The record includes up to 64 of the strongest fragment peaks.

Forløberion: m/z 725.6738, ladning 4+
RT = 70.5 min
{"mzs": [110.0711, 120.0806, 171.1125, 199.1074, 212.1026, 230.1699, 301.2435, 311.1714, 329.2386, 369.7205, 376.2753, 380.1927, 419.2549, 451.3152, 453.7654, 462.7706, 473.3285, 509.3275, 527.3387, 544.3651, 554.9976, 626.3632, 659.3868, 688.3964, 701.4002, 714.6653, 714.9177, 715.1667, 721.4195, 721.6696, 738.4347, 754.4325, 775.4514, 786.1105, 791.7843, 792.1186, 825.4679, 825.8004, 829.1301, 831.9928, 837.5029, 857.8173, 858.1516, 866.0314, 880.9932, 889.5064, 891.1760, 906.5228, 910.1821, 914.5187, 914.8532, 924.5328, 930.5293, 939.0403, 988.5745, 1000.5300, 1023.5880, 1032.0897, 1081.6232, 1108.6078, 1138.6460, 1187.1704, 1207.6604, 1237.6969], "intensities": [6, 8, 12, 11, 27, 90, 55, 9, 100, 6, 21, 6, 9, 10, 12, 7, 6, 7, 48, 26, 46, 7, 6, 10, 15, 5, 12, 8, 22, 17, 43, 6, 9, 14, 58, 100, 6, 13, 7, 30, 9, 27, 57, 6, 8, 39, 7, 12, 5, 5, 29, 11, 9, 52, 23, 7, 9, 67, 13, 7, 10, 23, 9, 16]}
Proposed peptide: (tmt)-VPTPNVSVVDLTC(mmts)RLEK(tmt)PAK(tmt) 99%
Formula: C120[13C]12H226N29[15N]3O35S2
Calculated mass: 2898.6643 Da
Mass error: +0.6 ppm
Bond coverage: 14 of 19
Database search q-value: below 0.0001
Observed mass: 2898.666 Da
Marked peaks:
376.2753  y1 +K(tmt)
544.3651  y3 +PA
451.3152  y4^2+ +K(tmt)
775.4514  y9^2+
831.9928  y10^2+ +L
554.9976  y10^3+
889.5064  y11^2+ +D
939.0403  y12^2+ +V
626.3632  y12^3+
988.5745  y13^2+ +V
659.3868  y13^3+
1032.0897  y14^2+ +S
688.3964  y14^3+
1081.6232  y15^2+ +V
721.4195  y15^3+
1138.6460  y16^2+ +N
1187.1704  y17^2+ +P
791.7843  y17^3+
825.4679  y18^3+ +T
857.8173  y19^3+ +P
329.2386  b1 +(tmt)-V
527.3387  b3 +PT
738.4347  b5 +PN
837.5029  b6 +V
924.5328  b7 +S
1237.6969  b10 +VVD
786.1105  b17^3+
880.9932  y11-NH3^2+
930.5293  y12-NH3^2+
509.3275  b3-H2O
906.5228  b7-H2O
301.2435  a1
171.1125  internal PT-CO
199.1074  internal PT
212.1026  internal PN
311.1714  internal PNV
230.1699  tag ion
792.1186  y17^3+ iso1
825.8004  y18^3+ iso1
858.1516  y19^3+ iso1

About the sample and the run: The sample is from Mus musculus. Sample details: strain: C57BL/6J; material: quadriceps muscle; extract: TiO2 phosphopeptide enrichment (acetyl-lysine flow-through); sex: female; mixed groups: young, aged, aged + Corylin, pooled reference. Digest: trypsin. Instrument of acquisition: Orbitrap Fusion Lumos.